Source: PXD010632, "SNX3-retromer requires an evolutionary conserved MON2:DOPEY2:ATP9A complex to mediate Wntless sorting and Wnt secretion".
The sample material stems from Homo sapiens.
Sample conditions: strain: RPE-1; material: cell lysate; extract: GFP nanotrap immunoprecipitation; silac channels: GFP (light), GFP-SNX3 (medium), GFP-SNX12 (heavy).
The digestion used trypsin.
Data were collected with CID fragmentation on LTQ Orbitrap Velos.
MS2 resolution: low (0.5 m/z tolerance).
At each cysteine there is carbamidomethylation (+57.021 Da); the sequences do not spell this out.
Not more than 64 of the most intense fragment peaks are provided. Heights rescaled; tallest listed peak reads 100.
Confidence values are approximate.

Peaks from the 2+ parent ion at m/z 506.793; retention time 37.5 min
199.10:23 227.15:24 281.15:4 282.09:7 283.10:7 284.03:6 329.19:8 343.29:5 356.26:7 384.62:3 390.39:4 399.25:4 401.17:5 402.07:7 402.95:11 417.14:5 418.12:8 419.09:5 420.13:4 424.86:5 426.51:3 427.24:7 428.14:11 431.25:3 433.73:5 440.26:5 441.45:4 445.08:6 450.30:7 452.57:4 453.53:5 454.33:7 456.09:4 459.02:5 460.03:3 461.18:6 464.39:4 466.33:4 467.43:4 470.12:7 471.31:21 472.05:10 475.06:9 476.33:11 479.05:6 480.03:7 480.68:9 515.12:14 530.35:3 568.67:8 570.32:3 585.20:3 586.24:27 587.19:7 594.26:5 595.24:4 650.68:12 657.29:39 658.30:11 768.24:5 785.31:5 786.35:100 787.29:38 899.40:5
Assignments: a(2) (199.10), b(2) (227.15), y(3) (329.19), b(3) (356.26), a(4) (399.25), b(4) (427.24), y(4) (428.14), y(5) (515.12), b(6) (585.20), y(6) (586.24), y(6) isotope (587.19), y(7) (657.29), y(7) isotope (658.30), y(8)-H2O (768.24), y(8) (786.35), y(8) isotope (787.29), y(9) (899.40)
Proposed peptide: LLEAASVSSK(+8.01)
Probability correct: 99%
Elemental formula: C37[13C]6H77N9[15N]2O16
Theoretical neutral mass: 1011.5692 Da
Neutral mass: 1011.571 Da
Residues whose order the peaks leave open: S8-K10